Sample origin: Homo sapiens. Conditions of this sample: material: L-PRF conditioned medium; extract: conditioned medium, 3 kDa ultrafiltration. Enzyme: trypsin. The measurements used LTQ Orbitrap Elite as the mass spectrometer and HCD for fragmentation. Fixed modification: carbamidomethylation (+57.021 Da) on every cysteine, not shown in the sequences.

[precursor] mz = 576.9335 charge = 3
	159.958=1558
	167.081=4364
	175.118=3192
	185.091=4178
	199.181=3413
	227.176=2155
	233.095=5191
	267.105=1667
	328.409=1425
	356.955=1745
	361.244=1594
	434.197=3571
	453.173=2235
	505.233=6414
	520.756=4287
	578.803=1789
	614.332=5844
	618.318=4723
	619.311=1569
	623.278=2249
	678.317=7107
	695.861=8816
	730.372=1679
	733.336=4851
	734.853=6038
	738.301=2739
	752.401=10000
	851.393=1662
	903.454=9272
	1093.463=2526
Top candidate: EMIGEEHGIDLAGSDR
Confidence: near certain
Close rivals: none close
Monoisotopic mass: 1727.7785 Da
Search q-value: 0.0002
Protein: Tubulin beta-1 chain (TUBB1, Q9H4B7)
Order taken from the database: E1-M2, G4-E6, G8-I9, G13-D15
Fragment ions: 175.12 y1, 233.10 a2, 267.11 int EH, 434.20 y4, 453.17 int GEEH, 505.23 y5, 520.76 y10(2+), 618.32 y6, 678.32 y13(2+), 733.34 y7, 734.85 y14(2+), 903.45 y9, 1093.46 b10-H2O